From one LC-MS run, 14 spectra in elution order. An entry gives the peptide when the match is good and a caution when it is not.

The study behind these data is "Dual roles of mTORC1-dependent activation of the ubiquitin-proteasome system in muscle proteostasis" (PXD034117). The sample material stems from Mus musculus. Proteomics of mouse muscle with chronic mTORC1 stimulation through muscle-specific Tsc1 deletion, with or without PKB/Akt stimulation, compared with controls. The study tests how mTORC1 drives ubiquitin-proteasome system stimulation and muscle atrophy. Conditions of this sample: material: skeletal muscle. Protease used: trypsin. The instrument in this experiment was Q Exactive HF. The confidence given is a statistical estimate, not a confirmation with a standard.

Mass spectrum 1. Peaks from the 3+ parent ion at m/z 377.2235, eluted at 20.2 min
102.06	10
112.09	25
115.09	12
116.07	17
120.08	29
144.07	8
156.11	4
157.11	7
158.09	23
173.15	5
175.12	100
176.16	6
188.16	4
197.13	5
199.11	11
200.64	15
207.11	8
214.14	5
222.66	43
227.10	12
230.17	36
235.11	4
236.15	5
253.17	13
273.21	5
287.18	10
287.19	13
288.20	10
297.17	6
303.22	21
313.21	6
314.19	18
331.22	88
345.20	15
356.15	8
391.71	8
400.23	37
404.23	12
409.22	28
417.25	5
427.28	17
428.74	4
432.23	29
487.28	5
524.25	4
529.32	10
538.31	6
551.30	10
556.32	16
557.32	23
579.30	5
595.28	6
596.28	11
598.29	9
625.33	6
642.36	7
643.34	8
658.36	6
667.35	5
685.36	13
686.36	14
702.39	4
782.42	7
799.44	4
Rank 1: [TMT6plex]-TPEEIRR, weak, 50%; [TMT6plex]-TPEELRR, weak, 50%
The sequence fits with Ile and with Leu.
Assigned peaks, assuming the first:
imm E 102.06
imm R-NH3 112.09
y1-H2O 157.11
y1-NH3 158.09
y1 175.12
int(PE-CO) 199.11
y3-NH3 2+ 214.14
y3 2+ 222.66
int(PE) 227.10
whole tag 230.17
y4 2+ 287.18
a1 303.22
y2-H2O 313.21
y2-NH3 314.19
b1 331.22
int(PEE) 356.15
y6-NH3 2+ 391.71
y6 2+ 400.23
y3-NH3 427.28
a3 529.32
y4-NH3 556.32
b3 557.32
int(PEEIR) 625.33
a4 658.36
y5-NH3 685.36
b4 686.36
y5 702.39
y6-NH3 782.42
b5 799.44

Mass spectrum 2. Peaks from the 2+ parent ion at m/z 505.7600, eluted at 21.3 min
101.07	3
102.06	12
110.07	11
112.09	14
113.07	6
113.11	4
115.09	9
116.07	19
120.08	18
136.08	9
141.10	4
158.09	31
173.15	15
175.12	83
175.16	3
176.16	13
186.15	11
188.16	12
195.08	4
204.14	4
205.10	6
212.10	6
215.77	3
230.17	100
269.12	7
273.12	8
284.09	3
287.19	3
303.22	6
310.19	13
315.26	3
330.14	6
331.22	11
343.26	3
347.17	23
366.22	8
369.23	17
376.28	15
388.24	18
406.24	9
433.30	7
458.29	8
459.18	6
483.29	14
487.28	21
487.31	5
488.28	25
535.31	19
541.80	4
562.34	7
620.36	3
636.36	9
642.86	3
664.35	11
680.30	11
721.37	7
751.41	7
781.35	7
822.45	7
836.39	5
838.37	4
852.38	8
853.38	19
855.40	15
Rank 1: [TMT6plex]-TGFEGDR, very strong, 99%
Stretches of unproven order: none
Assigned peaks:
imm E 102.06
imm R-NH3 112.09
imm F 120.08
y1-NH3 158.09
y1 175.12
whole tag 230.17
y2-NH3 273.12
a1 303.22
y3-NH3 330.14
b1 331.22
y3 347.17
b2 388.24
y4-NH3 459.18
b3 535.31
a4 636.36
b4 664.35
y6 680.30
b5 721.37

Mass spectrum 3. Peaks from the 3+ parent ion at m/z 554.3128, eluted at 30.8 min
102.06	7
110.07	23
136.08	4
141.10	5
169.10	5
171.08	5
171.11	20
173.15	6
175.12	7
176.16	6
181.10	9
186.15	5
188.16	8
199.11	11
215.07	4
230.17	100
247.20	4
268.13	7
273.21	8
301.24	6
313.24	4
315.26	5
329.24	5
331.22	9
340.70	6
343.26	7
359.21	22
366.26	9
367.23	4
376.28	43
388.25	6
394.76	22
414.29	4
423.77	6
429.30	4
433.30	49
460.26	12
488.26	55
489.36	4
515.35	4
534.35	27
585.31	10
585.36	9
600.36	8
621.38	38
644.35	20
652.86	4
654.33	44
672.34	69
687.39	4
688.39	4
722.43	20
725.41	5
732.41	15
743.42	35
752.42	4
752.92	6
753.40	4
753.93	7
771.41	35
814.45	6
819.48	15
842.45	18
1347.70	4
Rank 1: [TMT6plex]-EEPSVAPTSTGK[TMT6plex], very strong, 99%
Stretches of unproven order: none
Assigned peaks:
imm E 102.06
int(AP-CO) 141.10
int(AP) 169.10
int(VA) 171.11
int(PT-H2O) 181.10
int(PT) 199.11
whole tag 230.17
a1 331.22
b1 359.21
y1 376.28
y2 433.30
a2 460.26
b2 488.26
y3 534.35
b3 585.31
y4 621.38
a4 644.35
b4-H2O 654.33
b4 672.34
y5 722.43
a5 743.42
b5-H2O 753.40
b5 771.41
a6 814.45
y6 819.48
b6 842.45

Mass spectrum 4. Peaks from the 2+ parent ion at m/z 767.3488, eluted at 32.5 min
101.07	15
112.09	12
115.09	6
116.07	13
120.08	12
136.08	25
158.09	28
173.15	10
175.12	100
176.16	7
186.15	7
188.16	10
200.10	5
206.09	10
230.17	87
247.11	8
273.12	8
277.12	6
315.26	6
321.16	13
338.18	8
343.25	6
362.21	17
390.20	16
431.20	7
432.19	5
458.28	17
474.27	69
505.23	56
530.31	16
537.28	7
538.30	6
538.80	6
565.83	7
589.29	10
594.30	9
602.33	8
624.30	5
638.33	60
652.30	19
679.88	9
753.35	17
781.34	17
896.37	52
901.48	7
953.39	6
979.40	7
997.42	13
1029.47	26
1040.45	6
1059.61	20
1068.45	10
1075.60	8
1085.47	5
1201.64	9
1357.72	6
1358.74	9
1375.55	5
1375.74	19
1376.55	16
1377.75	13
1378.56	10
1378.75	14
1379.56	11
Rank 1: [TMT6plex]-C[Carbamidomethyl]DFEDTAQYR, very strong, 99%
Stretches of unproven order: none
Assigned peaks:
imm Q 101.07
imm R-NH3 112.09
imm F 120.08
imm Y 136.08
y1-NH3 158.09
y1 175.12
int(AQ) 200.10
whole tag 230.17
int(FE) 277.12
y2-NH3 321.16
y2 338.18
a1 362.21
b1 390.20
b2 505.23
y4 537.28
a3 624.30
y5 638.33
b3 652.30
y6 753.35
b4 781.34
b5 896.37
b6-H2O 979.40
b6 997.42
y8 1029.47
a7 1040.45
b7 1068.45

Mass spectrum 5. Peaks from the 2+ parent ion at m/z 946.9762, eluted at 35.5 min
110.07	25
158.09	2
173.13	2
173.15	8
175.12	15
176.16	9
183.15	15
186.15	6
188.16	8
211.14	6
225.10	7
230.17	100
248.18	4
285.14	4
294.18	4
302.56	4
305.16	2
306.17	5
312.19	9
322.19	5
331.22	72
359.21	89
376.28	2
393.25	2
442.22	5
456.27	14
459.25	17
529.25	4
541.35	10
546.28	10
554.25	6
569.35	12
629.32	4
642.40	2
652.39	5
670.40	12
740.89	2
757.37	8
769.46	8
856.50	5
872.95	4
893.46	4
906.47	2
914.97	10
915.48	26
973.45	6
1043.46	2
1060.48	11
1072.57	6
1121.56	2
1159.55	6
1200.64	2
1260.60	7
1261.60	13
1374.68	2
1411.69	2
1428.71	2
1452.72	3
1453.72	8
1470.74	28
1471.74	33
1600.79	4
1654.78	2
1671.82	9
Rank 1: [TMT6plex]-EPITVSSEQM[Oxidation]SHFR, very strong, 99%
Stretches of unproven order: S7-E8
Assigned peaks:
imm H 110.07
y1-NH3 158.09
y1 175.12
int(PI-CO) 183.15
int(PI) 211.14
int(SH) 225.10
whole tag 230.17
int(HF) 285.14
int(PIT-H2O) 294.18
y2-NH3 305.16
int(PIT) 312.19
y2 322.19
a1 331.22
b1 359.21
y3-NH3 442.22
b2 456.27
y3 459.25
y4-NH3 529.25
a3 541.35
y4 546.28
b3 569.35
y5-CH4SO 629.32
a4 642.40
b4-H2O 652.39
b4 670.40
y6-CH4SO 757.37
b5 769.46
b6 856.50
p-CH4SO 2+ 914.97
y8-CH4SO 973.45
y9-CH4SO 1060.48
b8 1072.57
y10-CH4SO 1159.55
b9 1200.64
y11-CH4SO 1260.60
y13-CH4SO 1470.74
y13-CH4SO isotope 1471.74

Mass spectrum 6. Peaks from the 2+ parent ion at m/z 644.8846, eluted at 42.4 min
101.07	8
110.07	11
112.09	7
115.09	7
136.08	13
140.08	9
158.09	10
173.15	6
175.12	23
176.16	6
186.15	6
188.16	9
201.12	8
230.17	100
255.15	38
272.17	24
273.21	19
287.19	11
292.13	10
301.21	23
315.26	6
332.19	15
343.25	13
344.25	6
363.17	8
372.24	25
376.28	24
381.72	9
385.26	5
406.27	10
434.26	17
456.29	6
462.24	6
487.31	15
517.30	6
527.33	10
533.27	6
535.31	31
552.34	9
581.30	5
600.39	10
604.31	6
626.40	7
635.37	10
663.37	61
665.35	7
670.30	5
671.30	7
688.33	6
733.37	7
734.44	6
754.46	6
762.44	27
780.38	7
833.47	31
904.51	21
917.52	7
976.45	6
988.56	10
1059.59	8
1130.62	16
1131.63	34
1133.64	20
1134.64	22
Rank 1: [TMT6plex]-AAYQVAALPR, very strong, 99%
Stretches of unproven order: none
Assigned peaks:
imm Q 101.07
imm R-NH3 112.09
imm Y 136.08
y1-NH3 158.09
y1 175.12
whole tag 230.17
y2-NH3 255.15
y2 272.17
a1 273.21
int(YQ) 292.13
b1 301.21
a2 344.25
int(AYQ) 363.17
b2 372.24
y3 385.26
y4 456.29
int(AYQV) 462.24
b3-H2O 517.30
y5 527.33
b3 535.31
y6 626.40
a4 635.37
b4 663.37
a5 734.44
y7 754.46
b5 762.44
b6 833.47
b7 904.51
y8 917.52
y9 988.56

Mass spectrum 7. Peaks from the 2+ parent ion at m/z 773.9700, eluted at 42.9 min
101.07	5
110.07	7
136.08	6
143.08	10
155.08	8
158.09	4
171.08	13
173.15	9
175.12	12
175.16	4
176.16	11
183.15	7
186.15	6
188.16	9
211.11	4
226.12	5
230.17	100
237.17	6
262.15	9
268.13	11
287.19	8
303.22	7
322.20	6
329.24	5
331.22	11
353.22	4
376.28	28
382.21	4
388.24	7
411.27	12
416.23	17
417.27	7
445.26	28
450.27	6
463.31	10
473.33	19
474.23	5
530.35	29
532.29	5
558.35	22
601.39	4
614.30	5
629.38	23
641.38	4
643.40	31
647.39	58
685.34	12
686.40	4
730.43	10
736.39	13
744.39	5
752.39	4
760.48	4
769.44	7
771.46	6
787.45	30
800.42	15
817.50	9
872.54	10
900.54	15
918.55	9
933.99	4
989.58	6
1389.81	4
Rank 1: [TMT6plex]-TNLATGLPSSK[TMT6plex], very strong, 99%
Stretches of unproven order: P8-S9
Assigned peaks:
whole tag 230.17
a1 303.22
b1 331.22
y1 376.28
a2 417.27
b2 445.26
y2 463.31
a3 530.35
b3 558.35
a4 601.39
b4 629.38
y4 647.39
b5 730.43
y5 760.48
b6-H2O 769.44
b6 787.45
y6 817.50
a7 872.54
b7 900.54
y7 918.55
y8 989.58

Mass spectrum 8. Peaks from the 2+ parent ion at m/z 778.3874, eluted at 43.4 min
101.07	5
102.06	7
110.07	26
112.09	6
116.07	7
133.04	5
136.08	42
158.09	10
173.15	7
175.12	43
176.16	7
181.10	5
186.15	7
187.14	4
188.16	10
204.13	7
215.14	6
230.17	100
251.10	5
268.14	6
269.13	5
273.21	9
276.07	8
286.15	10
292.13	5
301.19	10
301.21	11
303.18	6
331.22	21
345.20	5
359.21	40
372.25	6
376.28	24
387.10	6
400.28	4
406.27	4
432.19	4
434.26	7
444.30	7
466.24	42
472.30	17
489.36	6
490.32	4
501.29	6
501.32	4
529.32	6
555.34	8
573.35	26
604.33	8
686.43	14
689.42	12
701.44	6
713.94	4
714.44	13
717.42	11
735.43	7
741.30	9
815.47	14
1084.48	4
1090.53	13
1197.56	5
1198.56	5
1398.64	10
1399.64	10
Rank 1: [TMT6plex]-ELTLEC[Carbamidomethyl]DYQR, very strong, 99%
Stretches of unproven order: C6-D7
Assigned peaks:
imm Q 101.07
imm E 102.06
imm R-NH3 112.09
imm C(cam) 133.04
imm Y 136.08
y1-NH3 158.09
y1 175.12
int(LT-CO) 187.14
int(LT) 215.14
whole tag 230.17
int(C[Carbamidomethyl]D) 276.07
y2-NH3 286.15
int(YQ) 292.13
y2 303.18
a1 331.22
b1 359.21
a2 444.30
y3 466.24
b2 472.30
b3-H2O 555.34
b3 573.35
b4 686.43
y5 741.30
b5 815.47
y8 1084.48
b7 1090.53
y9 1197.56
y9 isotope 1198.56

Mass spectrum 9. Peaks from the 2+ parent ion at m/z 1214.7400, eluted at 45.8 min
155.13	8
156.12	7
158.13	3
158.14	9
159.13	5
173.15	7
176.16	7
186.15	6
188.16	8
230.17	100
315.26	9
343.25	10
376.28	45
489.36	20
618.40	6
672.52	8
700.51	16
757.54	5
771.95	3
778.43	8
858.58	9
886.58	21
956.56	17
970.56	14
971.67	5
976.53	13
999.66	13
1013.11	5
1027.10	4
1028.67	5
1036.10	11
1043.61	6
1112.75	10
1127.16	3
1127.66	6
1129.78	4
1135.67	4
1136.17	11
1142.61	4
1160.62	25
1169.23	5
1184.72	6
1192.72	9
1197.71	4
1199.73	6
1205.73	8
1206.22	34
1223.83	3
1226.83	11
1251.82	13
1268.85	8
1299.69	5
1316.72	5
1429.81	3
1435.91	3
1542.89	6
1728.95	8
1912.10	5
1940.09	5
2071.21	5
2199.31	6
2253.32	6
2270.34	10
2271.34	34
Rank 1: [TMT6plex]-LK[TMT6plex]GELLRPSPTC[Carbamidomethyl]EIK[TMT6plex], very strong, 99%
Stretches of unproven order: P8-S9, P10-T11
Assigned peaks:
whole tag 230.17
a1 315.26
b1 343.25
y1 376.28
y2 489.36
y3 618.40
a2 672.52
b2 700.51
b3 757.54
y11 2+ 771.95
y4 778.43
a4 858.58
b4 886.58
b13 2+ 970.56
a5 971.67
y6 976.53
b5 999.66
b14 2+ 1027.10
y14 2+ 1043.61
b6 1112.75
y8-H2O 1142.61
y8 1160.62
p-H2O 2+ 1205.73
p-NH3 2+ 1206.22
b7-NH3 1251.82
b7 1268.85
y9-NH3 1299.69
y9 1316.72
y10 1429.81
b9-NH3 1435.91
y11 1542.89
y13 1728.95

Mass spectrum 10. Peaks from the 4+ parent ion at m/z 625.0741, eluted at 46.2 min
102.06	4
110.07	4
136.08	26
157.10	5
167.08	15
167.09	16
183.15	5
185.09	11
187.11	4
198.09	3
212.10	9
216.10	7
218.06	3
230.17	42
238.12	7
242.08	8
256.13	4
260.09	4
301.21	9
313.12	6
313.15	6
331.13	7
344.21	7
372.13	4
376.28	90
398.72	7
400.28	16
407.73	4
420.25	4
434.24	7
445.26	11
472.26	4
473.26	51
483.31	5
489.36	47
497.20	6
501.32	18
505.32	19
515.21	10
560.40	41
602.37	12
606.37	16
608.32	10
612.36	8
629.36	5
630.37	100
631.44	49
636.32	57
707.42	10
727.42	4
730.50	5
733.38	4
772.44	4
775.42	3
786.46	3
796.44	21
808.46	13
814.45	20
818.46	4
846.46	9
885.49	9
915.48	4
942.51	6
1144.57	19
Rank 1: [TMT6plex]-NEYPLSQSPNC[Carbamidomethyl]GITTTEK[TMT6plex], very strong, 99%
Stretches of unproven order: S6-I13
Assigned peaks:
imm E 102.06
imm Y 136.08
whole tag 230.17
int(QSP) 313.15
b1 344.21
int(PNC[Carbamidomethyl]) 372.13
y1 376.28
a2 445.26
b2 473.26
y2 505.32
y3 606.37
a3 608.32
b3 636.32
y4 707.42
b4 733.38
y5 808.46
a5 818.46
b5 846.46
b6-H2O 915.48

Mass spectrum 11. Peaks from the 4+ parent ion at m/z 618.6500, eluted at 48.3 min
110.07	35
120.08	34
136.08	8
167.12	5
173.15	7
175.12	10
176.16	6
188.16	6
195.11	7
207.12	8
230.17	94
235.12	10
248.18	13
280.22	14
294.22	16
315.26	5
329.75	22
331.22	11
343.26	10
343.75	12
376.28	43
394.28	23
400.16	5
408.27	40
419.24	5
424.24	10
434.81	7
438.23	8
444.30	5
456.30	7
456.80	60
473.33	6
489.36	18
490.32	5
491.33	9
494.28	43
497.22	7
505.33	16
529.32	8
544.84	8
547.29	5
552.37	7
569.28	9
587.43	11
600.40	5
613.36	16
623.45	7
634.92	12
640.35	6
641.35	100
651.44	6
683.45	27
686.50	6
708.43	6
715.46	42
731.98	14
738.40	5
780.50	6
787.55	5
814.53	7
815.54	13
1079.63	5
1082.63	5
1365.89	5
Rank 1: [TMT6plex]-K[TMT6plex]VEPPPPPK[TMT6plex]VPEIK[TMT6plex], very strong, 99%
Stretches of unproven order: P8-K9, P11-E12
Assigned peaks:
whole tag 230.17
b1 2+ 294.22
b2 2+ 343.75
y1 376.28
b3 2+ 408.27
b4 2+ 456.80
y2 489.36
b5 2+ 505.33
int(PPK[TMT6plex]) 552.37
b1 587.43
y7 2+ 634.92
int(PPK[TMT6plex]V) 651.44
y8 2+ 683.45
b2 686.50
y4 715.46
y9 2+ 731.98
y10 2+ 780.50
a3 787.55
y5 814.53
b3 815.54
y8 1365.89

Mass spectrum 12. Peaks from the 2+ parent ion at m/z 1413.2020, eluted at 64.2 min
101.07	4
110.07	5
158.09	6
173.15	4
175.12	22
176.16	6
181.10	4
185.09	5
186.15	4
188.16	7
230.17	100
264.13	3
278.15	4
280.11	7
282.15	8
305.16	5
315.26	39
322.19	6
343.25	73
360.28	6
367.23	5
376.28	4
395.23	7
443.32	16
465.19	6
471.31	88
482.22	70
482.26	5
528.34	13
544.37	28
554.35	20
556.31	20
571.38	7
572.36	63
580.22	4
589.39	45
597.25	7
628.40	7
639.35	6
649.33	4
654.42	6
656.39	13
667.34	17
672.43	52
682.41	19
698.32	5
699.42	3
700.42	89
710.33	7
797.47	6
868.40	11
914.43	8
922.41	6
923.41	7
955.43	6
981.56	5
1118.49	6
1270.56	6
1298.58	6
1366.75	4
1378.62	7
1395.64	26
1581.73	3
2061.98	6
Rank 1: [TMT6plex]-LQTQPPSLSGQPPM[Oxidation]YSGTLDC[Carbamidomethyl]FR, very strong, 99%
Stretches of unproven order: P6-S7, L8-Q11, P12-M14, G17-T18
Assigned peaks:
imm Q 101.07
y1-NH3 158.09
y1 175.12
int(PS) 185.09
whole tag 230.17
int(PPS-H2O) 264.13
int(PPS) 282.15
y2-NH3 305.16
a1 315.26
y2 322.19
b1 343.25
int(PPSL) 395.23
a2 443.32
y3-NH3 465.19
b2 471.31
y3 482.22
int(PPSLS) 482.26
a3 544.37
b3-H2O 554.35
b3 572.36
y4-NH3 580.22
y4 597.25
a4 672.43
b4-H2O 682.41
b4 700.42
y5 710.33
b5 797.47
y7 868.40
y8 955.43
b7 981.56
y9 1118.49
y11-CH4SO 1298.58
b11 1366.75
y12-CH4SO 1395.64
y19-CH4SO 2061.98

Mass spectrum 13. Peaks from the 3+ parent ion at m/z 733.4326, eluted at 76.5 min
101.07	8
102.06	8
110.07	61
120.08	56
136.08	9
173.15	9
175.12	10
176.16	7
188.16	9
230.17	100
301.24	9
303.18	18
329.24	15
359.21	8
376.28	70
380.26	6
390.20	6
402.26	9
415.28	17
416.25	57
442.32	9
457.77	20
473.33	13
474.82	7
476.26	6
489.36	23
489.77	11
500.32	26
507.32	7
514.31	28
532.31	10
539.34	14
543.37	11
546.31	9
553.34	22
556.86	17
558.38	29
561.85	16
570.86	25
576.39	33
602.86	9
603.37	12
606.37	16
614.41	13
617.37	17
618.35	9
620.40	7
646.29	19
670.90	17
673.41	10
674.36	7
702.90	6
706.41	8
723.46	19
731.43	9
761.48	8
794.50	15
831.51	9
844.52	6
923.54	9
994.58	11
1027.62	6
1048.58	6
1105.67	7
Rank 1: [TMT6plex]-EK[TMT6plex]DM[Oxidation]LLAEAFSLK[TMT6plex], very strong, 99%
Stretches of unproven order: K2-D3
Assigned peaks:
imm E 102.06
imm F 120.08
whole tag 230.17
b1 359.21
y1 376.28
b3 2+ 416.25
y2 489.36
b4 2+ 489.77
b5 2+ 546.31
y3-H2O 558.38
y3 576.39
b6 2+ 602.86
b8 2+ 702.90
y4 723.46
y5 794.50
b3 831.51
y6 923.54
y7 994.58
b5-CH4SO 1027.62

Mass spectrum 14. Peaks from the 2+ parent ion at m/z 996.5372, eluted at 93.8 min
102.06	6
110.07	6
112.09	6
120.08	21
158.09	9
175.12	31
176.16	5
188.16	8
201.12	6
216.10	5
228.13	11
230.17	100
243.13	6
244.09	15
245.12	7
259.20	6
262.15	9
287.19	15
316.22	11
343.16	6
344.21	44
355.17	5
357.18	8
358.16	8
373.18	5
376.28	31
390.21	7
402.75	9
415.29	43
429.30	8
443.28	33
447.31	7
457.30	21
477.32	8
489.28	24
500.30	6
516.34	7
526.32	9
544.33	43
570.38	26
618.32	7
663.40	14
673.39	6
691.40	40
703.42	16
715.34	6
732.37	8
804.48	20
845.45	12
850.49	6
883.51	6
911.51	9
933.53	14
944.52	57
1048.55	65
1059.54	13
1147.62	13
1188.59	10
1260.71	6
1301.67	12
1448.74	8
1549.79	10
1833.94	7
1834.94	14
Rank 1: [TMT6plex]-GGVTFLEDVLNEVQSR, very strong, 99%
Stretches of unproven order: none
Assigned peaks:
imm E 102.06
imm R-NH3 112.09
imm F 120.08
y1-NH3 158.09
y1 175.12
int(VT) 201.12
int(QS) 216.10
int(LN) 228.13
whole tag 230.17
int(LE) 243.13
int(NE) 244.09
y2-NH3 245.12
a1 259.20
y2 262.15
b1 287.19
a2 316.22
int(NEV) 343.16
b2 344.21
int(LNE) 357.18
int(LED) 358.16
y3-NH3 373.18
y3 390.21
a3 415.29
b3 443.28
y4 489.28
a4 516.34
b4-H2O 526.32
b4 544.33
y5 618.32
a5 663.40
b5-H2O 673.39
b5 691.40
y6-NH3 715.34
y6 732.37
b6 804.48
y7 845.45
b7 933.53
y8 944.52
b8 1048.55
y9 1059.54
b9 1147.62
y10 1188.59
b10 1260.71
y11 1301.67
y12 1448.74
y13 1549.79